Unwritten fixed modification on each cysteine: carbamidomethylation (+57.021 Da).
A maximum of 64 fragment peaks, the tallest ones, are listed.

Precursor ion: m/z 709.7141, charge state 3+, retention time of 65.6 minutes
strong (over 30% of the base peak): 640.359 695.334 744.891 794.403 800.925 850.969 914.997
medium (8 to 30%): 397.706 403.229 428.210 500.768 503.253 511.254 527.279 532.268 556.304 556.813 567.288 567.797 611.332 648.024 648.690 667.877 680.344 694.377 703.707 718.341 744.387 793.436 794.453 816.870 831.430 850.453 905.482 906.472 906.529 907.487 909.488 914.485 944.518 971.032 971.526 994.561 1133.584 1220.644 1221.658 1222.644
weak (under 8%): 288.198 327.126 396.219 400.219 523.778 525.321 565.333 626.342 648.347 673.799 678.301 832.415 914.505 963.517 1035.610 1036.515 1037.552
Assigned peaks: y2 = 288.198 | y6++ = 397.706 | a4 = 400.219 | y3 = 403.229 | b4 = 428.210 | b5 = 527.279 | y4 = 532.268 | y9++ = 567.288 | b6 = 640.359 | y5-NH3 = 678.301 | y11++ = 680.344 | y5 = 695.334 | precursor-H2O+++ = 703.707 | y12++ = 744.387 | y12++ isotope = 744.891 | y6 = 794.403 | y13++ = 800.925 | y14++ = 850.453 | y15-H2O++ = 905.482 | y7 = 907.487 | y15++ = 914.505 | y16++ = 971.032 | y16++ isotope = 971.526 | b9 = 994.561 | y8 = 1036.515 | y9 = 1133.584 | b11 = 1220.644 | b11 isotope = 1221.658
Assignment: ADLQVLKPEPELVYEDLR - 0.99
PTMs: none
Theoretical neutral mass: 2126.1259 Da
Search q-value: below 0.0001
Neutral mass: 2126.120 Da
Cleavage: one end was not made by the enzyme
Order taken from the database: A1-D2, P8-E9, L17-R18

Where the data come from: The sample analysed here came from Homo sapiens. Sample conditions: material: esophagogastric junction tissue. Protease used: trypsin. The spectra were recorded on autoflex.